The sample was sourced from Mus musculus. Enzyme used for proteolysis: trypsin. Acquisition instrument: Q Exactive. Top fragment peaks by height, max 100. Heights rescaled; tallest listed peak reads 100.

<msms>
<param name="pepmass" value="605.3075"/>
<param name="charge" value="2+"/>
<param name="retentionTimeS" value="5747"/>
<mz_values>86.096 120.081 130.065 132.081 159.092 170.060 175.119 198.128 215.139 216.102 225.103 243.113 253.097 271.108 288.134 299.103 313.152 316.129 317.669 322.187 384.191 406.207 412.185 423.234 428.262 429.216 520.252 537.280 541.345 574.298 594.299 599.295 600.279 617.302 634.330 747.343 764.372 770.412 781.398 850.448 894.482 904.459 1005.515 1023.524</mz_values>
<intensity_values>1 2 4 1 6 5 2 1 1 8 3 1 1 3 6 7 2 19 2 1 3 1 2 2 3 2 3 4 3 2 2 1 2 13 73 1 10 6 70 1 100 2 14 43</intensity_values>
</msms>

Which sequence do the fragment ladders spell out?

The precursor, m/z 605.3075 with charge state 2+, has neutral mass 1208.600 Da.

y fragments, read from the C-terminus, starting with one water and one proton (19.018):
y1 175.119: +156.101 = R
y2 322.187: +147.068 = F
y3 423.234: +101.047 = T
y4 537.280: +114.046 = N
y5 634.330: +97.050 = P
y6 781.398: +147.068 = F
y7 894.482: +113.084 = L/I
y8 1023.524: +129.042 = E
Step from the last y ion to MH+: 186.08 = W

b series read N-terminus first; origin at a proton (1.007):
b2 316.129: +315.122 = maybe E + W; order not shown
b3 429.216: +113.087 = L/I

The spectrum matches WEIFPNTFR, whose calculated mass is 1208.598 Da. These steps cannot tell L from I.

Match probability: 99%
Identified fragments:
175.119,y_1
322.187,y_2
423.234,y_3
537.280,y_4
634.330,y_5
317.669,y_5^2
781.398,y_6
894.482,y_7
1023.524,y_8
316.129,b_2
429.216,b_3
406.207,y_3-17
520.252,y_4-17
617.302,y_5-17
764.372,y_6-17
1005.515,y_8-18
288.134,a_2
313.152,internal-PNT
86.096,imm L/I
120.081,imm F
159.092,imm W